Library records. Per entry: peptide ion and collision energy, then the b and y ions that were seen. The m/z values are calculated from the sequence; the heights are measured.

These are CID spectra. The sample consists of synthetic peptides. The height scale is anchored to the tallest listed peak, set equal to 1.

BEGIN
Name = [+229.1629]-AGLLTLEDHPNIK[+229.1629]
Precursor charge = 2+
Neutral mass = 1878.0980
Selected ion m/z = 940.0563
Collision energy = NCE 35
peak_mz   Abundance Annotation
358.229   0.03      b2+
376.276   0.42      y1+
471.313   0.19      b3+
489.360   0.14      y2+
584.397   0.14      b4+
603.403   0.17      y3+
685.445   0.11      b5+
695.880   0.06      b11++
700.456   0.72      y4+
752.422   0.03      b12++
761.446   0.06      y11++
789.956   0.08      y12++
798.529   0.14      b6+
837.514   0.67      y5+
927.571   0.11      b7+
952.541   0.08      y6+
1042.598  1.00      b8+
1081.584  0.17      y7+
1179.657  0.28      b9+
1194.668  0.06      y8+
1276.710  0.03      b10+
1295.716  0.11      y9+
1390.753  0.06      b11+
1408.800  0.08      y10+
1503.837  0.14      b12+
1578.905  0.06      y12+
END

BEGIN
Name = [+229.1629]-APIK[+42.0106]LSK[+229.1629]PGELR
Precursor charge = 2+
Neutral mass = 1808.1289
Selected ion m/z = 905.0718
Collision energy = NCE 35
peak_mz   Abundance Annotation
288.203   0.08      y2+
301.207   0.14      b1+
398.260   0.02      b2+
511.344   0.06      b3+
571.320   0.30      y5+
619.915   0.05      b7++
649.903   0.05      y9++
681.450   0.17      b4+
696.953   0.01      b9++
706.445   0.02      y10++
754.972   1.00      y11++
761.474   0.07      b10++
794.534   0.13      b5+
818.016   0.07      b11++
881.566   0.05      b6+
928.578   0.06      y6+
1015.610  0.22      y7+
1128.694  0.16      y8+
1238.824  0.18      b7+
1298.799  0.11      y9+
1335.876  0.01      b8+
1411.883  0.03      y10+
1508.936  0.53      y11+
1521.940  0.14      b10+
1635.025  0.06      b11+
END

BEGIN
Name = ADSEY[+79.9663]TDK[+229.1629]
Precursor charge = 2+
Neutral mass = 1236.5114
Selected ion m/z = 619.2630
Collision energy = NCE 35
peak_mz   Abundance Annotation
187.071   0.01      b2+
274.103   0.10      b3+
376.276   0.46      y1+
403.146   0.16      b4+
418.194   0.23      y4++
482.715   0.18      y5++
491.303   0.41      y2+
526.231   0.99      y6++
583.744   0.17      y7++
592.350   1.00      y3+
646.176   0.32      b5+
747.223   0.08      b6+
835.380   0.64      y4+
862.250   0.16      b7+
964.423   0.06      y5+
1051.455  0.03      y6+
END

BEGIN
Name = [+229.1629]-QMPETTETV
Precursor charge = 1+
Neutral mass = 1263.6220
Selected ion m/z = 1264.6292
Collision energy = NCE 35
peak_mz   Abundance Annotation
358.229   0.09      b1+
489.269   0.60      b2+
586.322   0.03      b3+
715.365   0.37      b4+
776.367   0.19      y7+
816.412   0.39      b5+
907.408   0.22      y8+
917.460   0.30      b6+
1046.503  1.00      b7+
1147.550  0.64      b8+
END

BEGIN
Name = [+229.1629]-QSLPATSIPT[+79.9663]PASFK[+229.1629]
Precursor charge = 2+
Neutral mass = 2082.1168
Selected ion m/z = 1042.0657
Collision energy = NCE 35
peak_mz   Abundance Annotation
358.229   0.06      b1+
376.276   0.23      y1+
445.261   0.09      b2+
523.344   0.12      y2+
528.770   0.05      y7++
558.345   0.36      b3+
585.312   0.02      y8++
610.376   0.12      y3+
628.828   0.52      y9++
655.398   0.12      b4+
679.352   0.02      y10++
681.413   0.07      y4+
714.870   0.13      y11++
726.435   0.15      b5+
763.397   0.10      y12++
778.466   1.00      y5+
819.939   0.05      y13++
827.482   0.13      b6+
863.455   0.02      y14++
914.514   0.26      b7+
959.480   0.32      y6+
1027.599  0.56      b8+
1056.533  0.23      y7+
1124.651  0.02      b9+
1169.617  0.03      y8+
1256.649  0.02      y9+
1305.665  0.02      b10+
1357.697  0.05      y10+
1428.734  0.12      y11+
1473.755  0.02      b12+
1525.786  0.13      y12+
1707.856  0.06      b14+
1725.903  0.04      y14+
END

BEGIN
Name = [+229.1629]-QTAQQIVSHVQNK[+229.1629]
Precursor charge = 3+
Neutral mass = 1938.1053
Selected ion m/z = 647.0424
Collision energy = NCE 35
peak_mz   Abundance Annotation
358.229   0.03      b1+
359.226   0.02      y4++
376.276   0.14      y1+
427.756   0.21      y5++
459.276   0.03      b2+
471.272   0.20      y6++
490.319   0.28      y2+
520.806   0.10      y7++
530.314   0.11      b3+
577.348   0.04      y8++
611.841   0.44      b9++
618.377   1.00      y3+
658.372   0.08      b4+
661.375   0.36      b10++
705.407   0.01      y10++
717.446   0.45      y4+
725.404   0.34      b11++
740.925   0.06      y11++
782.426   0.19      b12++
786.431   0.34      b5+
791.449   0.11      y12++
854.505   0.15      y5+
899.515   0.20      b6+
941.537   0.21      y6+
998.583   0.27      b7+
1040.605  0.08      y7+
1085.615  0.22      b8+
END

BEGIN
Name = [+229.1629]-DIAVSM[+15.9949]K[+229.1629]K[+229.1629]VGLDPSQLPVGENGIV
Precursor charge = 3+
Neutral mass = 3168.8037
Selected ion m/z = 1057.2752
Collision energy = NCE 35
peak_mz   Abundance Annotation
345.197   0.01      b1+
784.420   0.12      y8+
788.989   0.02      b8++
838.523   0.06      b9++
897.504   0.03      y9+
923.576   0.15      b11++
976.057   0.01      y17++
981.089   1.00      b12++
1025.563  0.04      y10+
1029.615  0.06      b13++
1137.161  0.07      b15++
1193.703  0.37      b16++
1209.647  0.21      y12+
1291.763  0.10      b18++
1320.274  0.02      b19++
1384.795  0.04      b20++
1413.314  0.01      y23++
END

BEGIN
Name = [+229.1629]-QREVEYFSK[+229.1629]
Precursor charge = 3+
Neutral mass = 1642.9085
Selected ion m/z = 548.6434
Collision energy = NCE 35
peak_mz   Abundance Annotation
257.669   0.08      b2++
305.692   0.02      y3++
322.190   0.22      b3++
358.229   0.09      b1+
371.724   0.10      b4++
376.276   0.26      y1+
436.245   1.00      b5++
463.308   0.83      y2+
514.330   0.03      b2+
517.777   0.41      b6++
591.311   0.37      b7++
610.376   0.45      y3+
634.827   0.08      b8++
643.851   0.38      y8++
742.441   0.11      b4+
773.440   0.43      y4+
871.484   0.09      b5+
902.482   0.06      y5+
1001.551  0.06      y6+
1034.547  0.05      b6+
1130.593  0.02      y7+
1181.615  0.02      b7+
END

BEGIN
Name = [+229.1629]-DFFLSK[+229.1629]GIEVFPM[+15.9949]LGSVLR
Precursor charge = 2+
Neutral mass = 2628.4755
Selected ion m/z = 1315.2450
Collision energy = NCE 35
peak_mz   Abundance Annotation
1035.566  0.20      y9+
1134.634  0.20      y10+
1143.150  1.00      y18++
1196.708  0.40      b6+
1253.729  0.40      b7+
1263.677  0.40      y11+
1433.782  0.20      y13+
1495.856  0.20      b9+
1594.925  0.40      b10+
1741.993  0.60      b11+
END

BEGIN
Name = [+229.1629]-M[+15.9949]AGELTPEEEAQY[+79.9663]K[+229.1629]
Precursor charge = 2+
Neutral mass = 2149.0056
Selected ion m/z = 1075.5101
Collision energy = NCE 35
peak_mz   Abundance Annotation
376.276   0.06      y1+
377.206   0.06      b1+
448.243   0.05      b2+
505.264   0.02      b3+
619.305   0.08      y2+
634.307   0.12      b4+
651.794   0.02      y8++
747.391   0.22      b5+
818.401   0.25      y4+
848.439   0.49      b6+
945.491   0.01      b7+
947.444   0.05      y5+
1203.576  0.09      b9+
1205.529  0.08      y7+
1302.582  1.00      y8+
1332.619  0.11      b10+
1403.656  0.31      b11+
1516.713  0.15      y10+
1531.715  0.04      b12+
1645.756  0.01      y11+
1702.777  0.07      y12+
1773.815  0.07      y13+
1774.744  0.08      b13+
END

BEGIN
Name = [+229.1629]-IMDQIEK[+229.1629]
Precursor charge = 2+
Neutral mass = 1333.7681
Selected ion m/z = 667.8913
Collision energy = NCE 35
peak_mz   Abundance Annotation
343.254   0.17      b1+
376.276   0.20      y1+
474.295   0.13      b2+
505.318   0.19      y2+
589.322   1.00      b3+
618.402   0.14      y3+
717.380   0.14      b4+
746.461   0.66      y4+
830.464   0.13      b5+
861.488   0.19      y5+
959.507   0.20      b6+
992.528   0.39      y6+
END